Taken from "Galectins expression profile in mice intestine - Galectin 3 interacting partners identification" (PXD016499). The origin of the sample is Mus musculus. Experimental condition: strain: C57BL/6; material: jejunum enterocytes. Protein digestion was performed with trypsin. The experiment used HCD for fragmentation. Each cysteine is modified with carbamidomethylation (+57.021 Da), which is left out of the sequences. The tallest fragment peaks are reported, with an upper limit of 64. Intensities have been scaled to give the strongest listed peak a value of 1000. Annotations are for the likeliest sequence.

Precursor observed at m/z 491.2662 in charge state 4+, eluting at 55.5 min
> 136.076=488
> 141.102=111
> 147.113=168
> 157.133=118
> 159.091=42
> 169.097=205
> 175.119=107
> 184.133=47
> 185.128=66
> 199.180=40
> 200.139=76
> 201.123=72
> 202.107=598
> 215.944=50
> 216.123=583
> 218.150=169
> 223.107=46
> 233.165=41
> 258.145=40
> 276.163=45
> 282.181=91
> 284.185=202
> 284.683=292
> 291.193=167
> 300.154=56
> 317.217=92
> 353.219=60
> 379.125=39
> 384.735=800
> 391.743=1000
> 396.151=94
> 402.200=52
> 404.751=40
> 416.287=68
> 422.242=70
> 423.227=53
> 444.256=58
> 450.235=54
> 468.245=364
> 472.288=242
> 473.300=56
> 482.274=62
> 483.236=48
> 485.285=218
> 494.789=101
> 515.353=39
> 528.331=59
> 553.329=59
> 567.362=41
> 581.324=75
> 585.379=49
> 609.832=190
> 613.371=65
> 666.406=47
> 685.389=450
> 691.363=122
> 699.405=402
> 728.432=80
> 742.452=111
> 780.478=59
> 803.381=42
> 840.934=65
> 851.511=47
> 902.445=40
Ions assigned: 147.113 y1 +K, 218.150 y2 +A, 317.217 y3 +V, 416.287 y4 +V, 515.353 y5 +V, 780.478 y7 +HQ, 851.511 y8 +A, 494.789 y9++ +H, 609.832 y11++ +TE, 691.363 y12++ +Y, 840.934 y15++ +ADI, 169.097 b2 +PA, 282.181 b3 +I, 353.219 b4 +A, 468.245 b5 +D, 581.324 b6 +I, 483.236 b13+++, 200.139 y2-H2O, 201.123 y2-NH3, 450.235 b5-H2O, 141.102 a2, 300.154 internal-IAD, 136.076 immonium Y
Candidate peptides:
- PAIADIYTEHAHQVVVAK (99%)
PTMs: none | Monoisotopic mass: 1961.0371 Da | Explained intensity: 30% | Backbone bonds with an ion: 14 of 17 | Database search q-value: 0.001 | Source protein: WD repeat-containing protein 1 (Wdr1, O88342) | Taxon: Mus musculus | Peptide ends: one end was not made by the enzyme | Residues the ladder does not order: P1-A2, T8-E9, H12-Q13